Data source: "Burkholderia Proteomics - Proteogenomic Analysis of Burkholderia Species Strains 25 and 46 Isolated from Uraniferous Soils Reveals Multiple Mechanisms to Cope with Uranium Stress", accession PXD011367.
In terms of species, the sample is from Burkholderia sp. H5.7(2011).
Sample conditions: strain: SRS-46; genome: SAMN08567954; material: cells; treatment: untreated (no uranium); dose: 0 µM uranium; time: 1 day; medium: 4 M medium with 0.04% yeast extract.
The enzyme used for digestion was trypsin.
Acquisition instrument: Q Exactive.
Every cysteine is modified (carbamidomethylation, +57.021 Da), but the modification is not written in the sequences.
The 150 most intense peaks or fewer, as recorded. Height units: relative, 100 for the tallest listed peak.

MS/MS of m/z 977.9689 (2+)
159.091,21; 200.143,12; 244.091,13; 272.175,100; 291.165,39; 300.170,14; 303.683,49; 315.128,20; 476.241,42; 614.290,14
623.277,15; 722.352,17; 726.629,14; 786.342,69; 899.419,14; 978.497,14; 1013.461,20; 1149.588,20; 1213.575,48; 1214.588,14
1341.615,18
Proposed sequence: WIDQAQSLNIYM[Oxidation]GGASGK
Probability: 99%
Elemental formula: C85H131N23O28S
Stretches of unproven order: W1-I2, D3-A5, S7-L8, G13-A15, S16-K18
Fragment ions: 159.091 (imm(W)), 244.091 (int(DQ)), 272.175 (a2), 291.165 (y3), 300.170 (b2), 315.128 (int(DQA)), 476.241 (y6), 614.290 (b5), 623.277 (y7), 786.342 (y8), 899.419 (y9), 1013.461 (y10), 1149.588 (y12-64), 1213.575 (y12), 1214.588 (y12 M+1), 1341.615 (y13)